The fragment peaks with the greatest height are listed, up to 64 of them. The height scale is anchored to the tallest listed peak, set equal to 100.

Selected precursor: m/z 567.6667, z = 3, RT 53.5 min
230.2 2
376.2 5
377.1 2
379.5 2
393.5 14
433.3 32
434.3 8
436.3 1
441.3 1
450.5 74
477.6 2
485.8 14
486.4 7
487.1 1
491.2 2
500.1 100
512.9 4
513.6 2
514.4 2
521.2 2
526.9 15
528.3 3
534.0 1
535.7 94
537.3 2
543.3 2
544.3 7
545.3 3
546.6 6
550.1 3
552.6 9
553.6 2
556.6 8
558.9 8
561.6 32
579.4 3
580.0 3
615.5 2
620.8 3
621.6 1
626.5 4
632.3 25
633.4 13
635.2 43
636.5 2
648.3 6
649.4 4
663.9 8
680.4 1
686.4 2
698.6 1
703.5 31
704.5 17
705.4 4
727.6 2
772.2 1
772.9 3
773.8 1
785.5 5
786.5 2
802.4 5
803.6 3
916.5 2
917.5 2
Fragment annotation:
y1	376.2
y1 isotope	377.1
b5 2+ or y6-NH3 2+	393.5
y2	433.3
y2 isotope	434.3
b6 2+	450.5
b7 2+	500.1
b8 2+	535.7
y3-NH3	544.3
y3-NH3 isotope	545.3
precursor-H2O 3+	561.6
y4	632.3
y4 isotope	633.4
b10 2+	635.2
b4	648.3
b11 2+	663.9
y5-NH3	686.4
y5	703.5
y5 isotope	704.5
b5	785.5
b5 isotope	786.5
y6	802.4
y6 isotope	803.6
y7	916.5
Matches:
  [TMT6plex]-ISFAHNVAAQGK[TMT6plex] | 99%
Modified residues: a TMT 6/10/11-plex tag on the N-terminus and a TMT 6/10/11-plex tag on K12 | Chemical formula: C71[13C]8H127N19[15N]2O20 | Theoretical neutral mass: 1699.9775 Da | Error: +0.4 ppm | Bond coverage: 7 of 11 | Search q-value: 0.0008 | Species: Homo sapiens | Neutral mass: 1699.978 Da | Cleavage: one end was not made by the enzyme

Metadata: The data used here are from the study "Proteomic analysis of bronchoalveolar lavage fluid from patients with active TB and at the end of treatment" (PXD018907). The material is from Homo sapiens. Sample conditions: material: bronchoalveolar lavage fluid supernatant; mixed groups: active TB pretreatment and end of treatment in one TMT set; extract: albumin and IgG depleted, C18 StageTip fractionated peptides; fraction: fraction 8. For digestion, trypsin was used. The instrument was Orbitrap Fusion Lumos, and the fragmentation method was CID. Fragment m/z values are accurate only to about 0.5.